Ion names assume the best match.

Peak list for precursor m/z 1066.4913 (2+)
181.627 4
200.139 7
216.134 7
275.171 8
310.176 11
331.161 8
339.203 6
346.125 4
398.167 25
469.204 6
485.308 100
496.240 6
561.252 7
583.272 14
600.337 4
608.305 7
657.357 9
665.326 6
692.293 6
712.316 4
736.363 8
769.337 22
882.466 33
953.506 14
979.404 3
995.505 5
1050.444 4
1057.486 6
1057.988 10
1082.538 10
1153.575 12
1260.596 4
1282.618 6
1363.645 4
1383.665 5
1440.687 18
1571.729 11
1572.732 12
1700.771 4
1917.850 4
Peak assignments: y2 (310.18), y4 (496.24), y5 (583.27), y6 (712.32), y7 (769.34), y9 (995.51), y10 (1082.54), y11 (1153.58), y12 (1282.62), y13 (1383.67), y14 (1440.69), y15 (1571.73), y16 (1700.77), b2 (216.13), b3 (331.16), b5 (561.25), b6 (692.29), b9 (979.40), b10 (1050.44), b13 (1363.65), prec-H2O++ (1057.49), int DTE (346.13), prec-H2O++ isotope (1057.99), y15 isotope (1572.73)
Peptide candidates: {"SKDTEMGTEASILGESGEYK": "99%"}
Monoisotopic mass: 2130.9627 Da; Error: +2.5 ppm; Share of listed intensity explained: 45%; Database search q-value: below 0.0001; Order not shown by the fragments: S1-K2, G17-E18, Y19-K20

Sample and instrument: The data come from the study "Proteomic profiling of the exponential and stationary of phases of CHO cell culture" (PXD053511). Sample from Cricetulus griseus. Experimental condition: strain: CHO-K1GS (non-antibody producing); material: cell pellet; medium: CD FortiCHO with 4 mM L-glutamine; treatment: cycloheximide before harvest; dose: 100 µg/ml for 5 min; time: 96 h (exponential phase). Proteins were subjected to digestion with trypsin. Fragmentation was carried out by HCD, with Orbitrap Eclipse as the instrument.